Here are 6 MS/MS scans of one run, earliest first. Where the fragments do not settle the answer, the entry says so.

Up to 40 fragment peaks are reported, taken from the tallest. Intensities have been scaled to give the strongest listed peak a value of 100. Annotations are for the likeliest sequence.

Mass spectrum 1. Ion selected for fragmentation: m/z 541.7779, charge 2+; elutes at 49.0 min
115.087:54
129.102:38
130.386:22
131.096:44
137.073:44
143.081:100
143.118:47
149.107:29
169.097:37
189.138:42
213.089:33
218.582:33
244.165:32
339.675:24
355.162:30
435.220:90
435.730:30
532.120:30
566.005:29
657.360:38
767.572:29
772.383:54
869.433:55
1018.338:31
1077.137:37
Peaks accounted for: 143.08 = b2, 435.22 = y9^2+, 869.43 = y9, 115.09 = a2, 772.38 = y8, 657.36 = y7, 129.10 = y1-18, 169.10 = internal-AP, 213.09 = internal-PD, 244.17 = y2, 355.16 = internal-AAPD
Possible peptides:
1. AAAPDAAAEAPK 90%
Stretches of unproven order: A6-A10, P11-K12

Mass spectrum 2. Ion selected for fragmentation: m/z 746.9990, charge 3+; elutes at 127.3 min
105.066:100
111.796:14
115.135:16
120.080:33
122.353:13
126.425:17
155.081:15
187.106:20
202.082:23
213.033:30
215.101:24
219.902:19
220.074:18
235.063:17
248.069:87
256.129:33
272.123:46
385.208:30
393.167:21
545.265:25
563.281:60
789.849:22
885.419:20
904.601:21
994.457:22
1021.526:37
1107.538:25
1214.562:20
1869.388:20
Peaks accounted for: 248.07 = b2, 563.28 = y5, 120.08 = immonium F, 545.27 = y5-18, 1214.56 = y11, 885.42 = y8, 220.07 = a2
Possible peptides:
1. SC(+57.02)VSNLSEFDDVQGHPGFDK selected as M+1 60%

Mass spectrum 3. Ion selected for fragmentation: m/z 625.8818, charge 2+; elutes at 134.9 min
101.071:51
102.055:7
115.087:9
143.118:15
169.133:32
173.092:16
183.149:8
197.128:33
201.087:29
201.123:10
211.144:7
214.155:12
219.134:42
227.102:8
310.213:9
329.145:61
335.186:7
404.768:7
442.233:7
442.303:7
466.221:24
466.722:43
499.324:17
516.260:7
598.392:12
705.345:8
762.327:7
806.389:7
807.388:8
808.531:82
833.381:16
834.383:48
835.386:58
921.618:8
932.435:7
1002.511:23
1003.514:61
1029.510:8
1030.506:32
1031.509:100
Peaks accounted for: 808.53 = y8, 329.15 = b3, 101.07 = immonium Q, 201.09 = b2, 499.32 = y5, 173.09 = a2, 598.39 = y6, 310.21 = internal-PIV, 921.62 = y9, 442.30 = y4, 404.77 = y8^2+, 442.23 = b4, 102.06 = immonium E
Possible peptides:
1. AEQLPIVGPVVK selected as M+1 99%
Stretches of unproven order: A1-E2, P5-I6, P9-K12

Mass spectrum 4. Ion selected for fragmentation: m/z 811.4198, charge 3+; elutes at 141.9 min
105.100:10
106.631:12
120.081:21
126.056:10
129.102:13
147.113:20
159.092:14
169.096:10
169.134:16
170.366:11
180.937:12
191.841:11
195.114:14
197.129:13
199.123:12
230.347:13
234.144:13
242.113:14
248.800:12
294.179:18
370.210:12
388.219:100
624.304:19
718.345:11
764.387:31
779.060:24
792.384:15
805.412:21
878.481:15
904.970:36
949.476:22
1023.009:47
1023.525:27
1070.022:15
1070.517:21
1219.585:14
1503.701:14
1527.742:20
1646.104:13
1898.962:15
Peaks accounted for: 388.22 = y4, 1023.01 = b18^2+, 904.97 = y16^2+, 764.39 = y13^2+, 779.06 = y21^3+, 949.48 = b17^2+, 120.08 = immonium F, 1070.52 = y19^2+ M+1, 805.41 = p-18^3+, 1527.74 = y13, 147.11 = y1, 624.30 = b6, 294.18 = b3, 169.13 = internal-PV-28, 792.38 = b8, 1070.02 = y19^2+, 242.11 = internal-PGS, 195.11 = b2, 159.09 = immonium W, 234.14 = y2, 129.10 = y1-18, 197.13 = internal-PV, 370.21 = y4-18, 169.10 = internal-PA
Possible peptides:
1. PPVSNEPALPNNDRPLWFPGSK 90%
Stretches of unproven order: S4-E6, P7-A8, P10-W17, P19-G20

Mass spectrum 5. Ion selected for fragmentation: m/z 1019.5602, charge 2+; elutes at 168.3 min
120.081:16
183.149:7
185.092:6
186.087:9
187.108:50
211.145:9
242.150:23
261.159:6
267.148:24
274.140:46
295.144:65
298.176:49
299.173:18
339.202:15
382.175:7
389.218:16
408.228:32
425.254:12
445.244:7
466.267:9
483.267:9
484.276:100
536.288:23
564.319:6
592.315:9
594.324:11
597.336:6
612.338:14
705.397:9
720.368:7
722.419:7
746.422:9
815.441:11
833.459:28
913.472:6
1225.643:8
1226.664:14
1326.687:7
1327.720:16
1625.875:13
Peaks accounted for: 299.17 = b3, 483.27 = y4, 186.09 = b2, 1225.64 = y12, 1326.69 = y13, 913.47 = y8, 597.34 = b7
Possible peptides:
1. NALLGGALTGAALSLTEPNPR selected as M+2 80%

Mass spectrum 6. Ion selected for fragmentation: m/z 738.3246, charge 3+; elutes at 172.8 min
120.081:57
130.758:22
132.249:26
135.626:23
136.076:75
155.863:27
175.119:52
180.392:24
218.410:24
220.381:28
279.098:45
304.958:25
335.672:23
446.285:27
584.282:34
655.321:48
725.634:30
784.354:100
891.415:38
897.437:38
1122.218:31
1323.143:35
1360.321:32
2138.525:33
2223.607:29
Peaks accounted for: 784.35 = y6, 136.08 = immonium Y, 120.08 = immonium F, 175.12 = y1, 655.32 = y5, 279.10 = b2, 897.44 = y7, 584.28 = y4
Possible peptides:
1. YDADATPGYGSDTLEAFFDR selected as M+2 90%
Stretches of unproven order: Y1-D2, A3-T13, F17-D19

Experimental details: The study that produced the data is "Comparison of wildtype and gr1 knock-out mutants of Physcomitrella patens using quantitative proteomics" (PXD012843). The sample material stems from Physcomitrium patens. The study asks how loss of the plastid/mitochondrial glutathione reductase GR1 affects the moss proteome and redox balance. Wild-type background (redox sensor line) and gr1 knockout protonema were metabolically labelled with 15N and mixed, under low light or after 1 h of high light, with one label swap per light condition. Protein digestion was performed with trypsin. These are HCD spectra acquired on Q Exactive.